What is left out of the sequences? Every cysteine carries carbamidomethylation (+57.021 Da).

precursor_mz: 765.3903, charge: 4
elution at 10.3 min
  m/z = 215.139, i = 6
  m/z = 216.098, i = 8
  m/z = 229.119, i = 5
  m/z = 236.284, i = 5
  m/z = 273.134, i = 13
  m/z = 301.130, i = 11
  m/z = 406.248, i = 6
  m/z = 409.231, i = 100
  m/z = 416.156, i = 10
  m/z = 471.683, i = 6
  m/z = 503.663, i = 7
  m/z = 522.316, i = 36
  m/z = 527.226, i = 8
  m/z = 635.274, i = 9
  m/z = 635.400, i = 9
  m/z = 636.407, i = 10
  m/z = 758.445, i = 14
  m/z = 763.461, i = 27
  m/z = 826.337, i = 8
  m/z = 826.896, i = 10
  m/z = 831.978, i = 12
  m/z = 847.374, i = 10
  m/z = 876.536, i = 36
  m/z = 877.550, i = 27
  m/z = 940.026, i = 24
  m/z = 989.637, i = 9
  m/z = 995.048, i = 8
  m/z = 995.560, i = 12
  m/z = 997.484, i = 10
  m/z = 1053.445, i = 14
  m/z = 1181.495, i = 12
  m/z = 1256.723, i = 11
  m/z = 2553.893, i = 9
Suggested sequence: (ac)-M(ox)EQNHQNLQSQFFIEHILQILPHR [0.90]
Molecular formula: C136H208N40O39S
Theoretical neutral mass: 3057.5243 Da
Precursor mass error: +2.5 ppm
Explained intensity: 58%
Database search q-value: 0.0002
Protein's organism: Helicobacter pylori
Neutral mass: 3057.532 Da
Order not shown by the fragments: M1-L8, S10-Q11, F13-H16, P22-R24
Labelled peaks: 409.231 y3+; 522.316 y4+; 635.400 y5+; 763.461 y6+; 876.536 y7+; 989.637 y8+; 758.445 y12++; 831.978 y13++; 1053.445 b8+; 527.226 b8++; 1181.495 b9+; 995.048 y16-NH3++; 216.098 int. QS

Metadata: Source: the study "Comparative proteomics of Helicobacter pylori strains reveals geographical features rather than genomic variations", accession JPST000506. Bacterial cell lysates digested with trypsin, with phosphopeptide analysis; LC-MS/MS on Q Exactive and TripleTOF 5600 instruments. The digest was prepared with trypsin.